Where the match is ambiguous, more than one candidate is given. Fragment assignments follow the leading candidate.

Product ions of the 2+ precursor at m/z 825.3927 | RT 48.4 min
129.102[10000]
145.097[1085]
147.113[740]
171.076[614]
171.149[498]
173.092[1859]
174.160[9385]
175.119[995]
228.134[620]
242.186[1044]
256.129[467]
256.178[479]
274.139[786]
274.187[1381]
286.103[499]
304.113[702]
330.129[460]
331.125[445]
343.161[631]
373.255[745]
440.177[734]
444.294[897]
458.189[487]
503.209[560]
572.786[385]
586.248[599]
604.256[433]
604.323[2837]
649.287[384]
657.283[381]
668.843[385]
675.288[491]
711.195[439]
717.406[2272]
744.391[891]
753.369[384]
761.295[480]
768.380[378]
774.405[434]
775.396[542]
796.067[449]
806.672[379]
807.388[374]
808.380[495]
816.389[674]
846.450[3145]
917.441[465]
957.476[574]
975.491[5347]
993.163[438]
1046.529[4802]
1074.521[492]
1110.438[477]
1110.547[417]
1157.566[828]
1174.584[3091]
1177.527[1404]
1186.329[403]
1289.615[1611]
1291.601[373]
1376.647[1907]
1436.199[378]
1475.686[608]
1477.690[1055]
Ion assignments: y1 at 175.119, y2 at 274.187, y3 at 373.255, y4 at 444.294, y5 at 604.323, y6 at 717.406, y7 at 846.450, y8 at 975.491, y9 at 1046.529, y10 at 1174.584, y11 at 1289.615, y12 at 1376.647, y13 at 1477.690, b2 at 173.092, b3 at 274.139, b6 at 604.256, b7 at 675.288, y2-H2O at 256.178, y8-H2O at 957.476, y10-NH3 at 1157.566, b3-H2O at 256.129, b4-H2O at 343.161, b5-H2O at 458.189, b6-H2O at 586.248, b7-H2O at 657.283, a2 at 145.097, p-H2O++ at 816.389, int. TSD-H2O at 286.103, int. TSD at 304.113, int. AEE at 330.129, int. SDQ at 331.125
Assignment: TATSDQAEEIC[Carbamidomethyl]AVVR
ID confidence: firm, 99%
Competing matches: none found
Modifications: carbamidomethylation on C11
Elemental formula: C66H112N20O27S
Monoisotopic mass: 1648.7726 Da
Precursor mass error: -1.1 ppm
Explained intensity: 54%
Bonds covered: 13 of 14

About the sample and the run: The sample was digested using trypsin. MS instrument: Q Exactive HF.